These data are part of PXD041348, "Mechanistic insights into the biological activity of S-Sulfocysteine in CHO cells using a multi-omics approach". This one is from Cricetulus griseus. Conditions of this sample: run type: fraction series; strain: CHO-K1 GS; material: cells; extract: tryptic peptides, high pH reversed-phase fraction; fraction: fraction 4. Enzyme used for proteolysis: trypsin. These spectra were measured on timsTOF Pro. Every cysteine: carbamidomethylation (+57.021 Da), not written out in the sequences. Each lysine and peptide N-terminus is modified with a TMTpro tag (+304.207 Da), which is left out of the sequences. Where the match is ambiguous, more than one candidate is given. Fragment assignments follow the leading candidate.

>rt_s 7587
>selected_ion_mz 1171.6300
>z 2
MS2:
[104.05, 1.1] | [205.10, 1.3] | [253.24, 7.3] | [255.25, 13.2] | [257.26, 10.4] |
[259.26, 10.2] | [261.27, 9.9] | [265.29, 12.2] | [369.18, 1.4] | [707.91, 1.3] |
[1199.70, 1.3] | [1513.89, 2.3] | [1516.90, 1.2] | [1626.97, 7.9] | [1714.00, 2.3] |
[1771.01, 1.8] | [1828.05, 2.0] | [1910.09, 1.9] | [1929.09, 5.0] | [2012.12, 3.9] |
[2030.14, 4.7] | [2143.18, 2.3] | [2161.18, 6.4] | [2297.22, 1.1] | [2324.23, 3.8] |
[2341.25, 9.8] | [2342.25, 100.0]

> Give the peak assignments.
b(8) (1513.89) | b(9) (1626.97) | b(10) (1714.00) | b(11) (1771.01) | b(12) (1828.05) | b(13) (1929.09) | b(14) (2030.14) | b(15) (2161.18) | b(14)-H2O (2012.12) | b(15)-H2O (2143.18) | precursor (2342.25) | immonium M (104.05)

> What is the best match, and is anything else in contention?
KDLYANTVLSGGTTMY
Confidence: 99%

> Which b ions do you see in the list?
b8, b9, b10, b11, b12, b13, b14 and b15.

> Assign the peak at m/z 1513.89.
The ion b(8) gives the peak at m/z 1513.89; it corresponds to the first 8 residues (KDLYANTV), charge 1+.

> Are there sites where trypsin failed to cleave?
1, on the C-terminal side of K1.

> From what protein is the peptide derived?
Actin, cytoplasmic 1 (ACTB, P48975), residues 291 to 306 (not unique: other genes encoding it, 3).